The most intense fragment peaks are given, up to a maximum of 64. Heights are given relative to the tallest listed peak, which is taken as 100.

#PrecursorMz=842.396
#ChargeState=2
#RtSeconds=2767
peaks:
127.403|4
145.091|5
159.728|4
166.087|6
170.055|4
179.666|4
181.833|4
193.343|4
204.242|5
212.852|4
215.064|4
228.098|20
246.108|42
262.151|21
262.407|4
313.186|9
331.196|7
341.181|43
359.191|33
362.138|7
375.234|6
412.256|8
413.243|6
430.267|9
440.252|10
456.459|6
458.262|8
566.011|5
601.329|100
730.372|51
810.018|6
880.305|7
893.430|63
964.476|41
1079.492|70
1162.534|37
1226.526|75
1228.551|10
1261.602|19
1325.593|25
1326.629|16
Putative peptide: SGTLVM(+15.99)DAYEPEISR
Confidence: near certain
Modifications: oxidation on M6; Molecular formula: C71H114N18O27S; Monoisotopic mass: 1682.7822 Da; Share of listed intensity explained: 85%; Backbone bonds with an ion: 10 of 14; Protein match: Signal peptidase complex subunit 2 (SPCS2, Q15005); Protein positions: 200-214; Species: Homo sapiens; Residues the ladder does not order: S1-T3, P11-E12, S14-R15
Interpreted peaks: y5 = 601.329; y10 = 1226.526; y9 = 1079.492; y7 = 893.430; y6 = 730.372; b4-18 = 341.181; b3 = 246.108; y8 = 964.476; y10-64 = 1162.534; b4 = 359.191; y11 = 1325.593; y2 = 262.151; b3-18 = 228.098; y11-64 = 1261.602; b5-18 = 440.252; a5 = 430.267; b5 = 458.262; internal VM(+15.99)D = 362.138; a4 = 331.196; y3 = 375.234

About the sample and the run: Source species: Homo sapiens. The technique used to fragment the peptides was HCD.